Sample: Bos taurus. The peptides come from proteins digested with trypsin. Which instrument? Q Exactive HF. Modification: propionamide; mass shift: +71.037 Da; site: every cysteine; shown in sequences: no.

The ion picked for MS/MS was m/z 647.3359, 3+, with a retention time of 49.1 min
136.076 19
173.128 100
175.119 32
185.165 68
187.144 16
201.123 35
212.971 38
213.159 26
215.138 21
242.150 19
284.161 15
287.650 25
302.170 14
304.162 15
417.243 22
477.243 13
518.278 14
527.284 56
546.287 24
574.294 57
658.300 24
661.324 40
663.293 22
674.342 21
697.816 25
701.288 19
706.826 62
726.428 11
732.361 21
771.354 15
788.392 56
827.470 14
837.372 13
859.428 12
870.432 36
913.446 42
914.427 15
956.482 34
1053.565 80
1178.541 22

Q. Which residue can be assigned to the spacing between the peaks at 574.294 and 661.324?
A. The gap is 87.030, which matches serine (S), residue mass 87.032.

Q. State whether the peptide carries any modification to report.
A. No, nothing to report.

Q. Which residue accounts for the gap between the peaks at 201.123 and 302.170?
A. The peaks are 101.047 apart, matching threonine (T) with residue mass 101.048.

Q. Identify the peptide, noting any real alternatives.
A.
  SLTLLPHGTSNSASPSSQR - fairly confident

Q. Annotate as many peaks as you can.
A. 175.119 (y1); 477.243 (y4); 574.294 (y5); 287.650 (y5^2); 661.324 (y6); 732.361 (y7); 1178.541 (y12); 658.300 (y13^2); 706.826 (y14^2); 870.432 (y17^2); 201.123 (b2); 302.170 (b3); 697.816 (y14-H2O^2); 284.161 (b3-H2O); 173.128 (a2); 187.144 (LT-CO internal); 215.138 (LT internal)